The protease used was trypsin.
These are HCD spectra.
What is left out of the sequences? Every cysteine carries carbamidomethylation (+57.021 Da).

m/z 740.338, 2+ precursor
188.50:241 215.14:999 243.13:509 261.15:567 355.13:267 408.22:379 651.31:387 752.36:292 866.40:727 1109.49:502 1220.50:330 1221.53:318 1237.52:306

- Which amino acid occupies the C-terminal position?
  Lysine, written K.

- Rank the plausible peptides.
  - LEQNENTNEFNK - 99%

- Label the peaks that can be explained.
  261.15 (y2), 408.22 (y3), 651.31 (y5), 752.36 (y6), 866.40 (y7), 1109.49 (y9), 243.13 (b2), 215.14 (a2)

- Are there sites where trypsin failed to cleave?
  Zero missed sites.

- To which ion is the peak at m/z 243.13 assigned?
  m/z 243.13 corresponds to b2, i.e. the first 2 residues (LE), charge 1+.

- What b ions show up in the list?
  b2.

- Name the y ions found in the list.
  y2, y3, y5, y6, y7 and y9.